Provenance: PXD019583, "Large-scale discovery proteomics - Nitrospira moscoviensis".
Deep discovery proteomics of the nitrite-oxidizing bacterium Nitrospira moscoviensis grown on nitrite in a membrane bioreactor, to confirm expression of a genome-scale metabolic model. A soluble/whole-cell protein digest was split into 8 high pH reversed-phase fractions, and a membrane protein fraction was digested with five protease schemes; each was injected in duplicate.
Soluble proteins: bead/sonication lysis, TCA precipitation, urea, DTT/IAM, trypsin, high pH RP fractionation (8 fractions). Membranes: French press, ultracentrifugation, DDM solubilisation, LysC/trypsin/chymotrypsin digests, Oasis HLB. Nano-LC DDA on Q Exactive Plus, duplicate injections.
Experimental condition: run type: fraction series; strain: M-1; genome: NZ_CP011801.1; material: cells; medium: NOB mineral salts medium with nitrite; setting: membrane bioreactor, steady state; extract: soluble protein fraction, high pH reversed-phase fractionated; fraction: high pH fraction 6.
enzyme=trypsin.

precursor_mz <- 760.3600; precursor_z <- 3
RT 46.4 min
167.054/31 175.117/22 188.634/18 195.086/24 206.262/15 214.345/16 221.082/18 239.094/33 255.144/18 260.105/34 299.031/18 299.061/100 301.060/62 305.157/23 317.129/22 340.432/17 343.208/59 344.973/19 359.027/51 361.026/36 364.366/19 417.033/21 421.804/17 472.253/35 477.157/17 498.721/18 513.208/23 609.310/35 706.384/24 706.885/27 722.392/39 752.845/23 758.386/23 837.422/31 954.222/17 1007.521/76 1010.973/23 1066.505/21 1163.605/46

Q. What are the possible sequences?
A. {"MQGYFHGTGHGVGLDIHEAPR": "99%"}

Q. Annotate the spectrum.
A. {"1007.52": "y9", "343.21": "y3", "1163.61": "y11", "722.39": "y6", "609.31": "y5", "472.25": "y4", "260.11": "b2", "837.42": "y7", "758.39": "y15^2+", "305.16": "y5^2+", "317.13": "b3", "175.12": "y1", "255.14": "y2-NH3"}

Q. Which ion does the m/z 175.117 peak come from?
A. m/z 175.117 represents y1, namely the last residue (R), charge 1+.

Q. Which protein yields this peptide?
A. Xaa-Pro aminopeptidase (pepP, A0A0K2GFL6), residues 309 to 329.

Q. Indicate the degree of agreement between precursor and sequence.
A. That is an error of -5.3 ppm, since the calculated m/z is 760.3640.

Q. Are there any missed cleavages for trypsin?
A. Missed cleavages: none.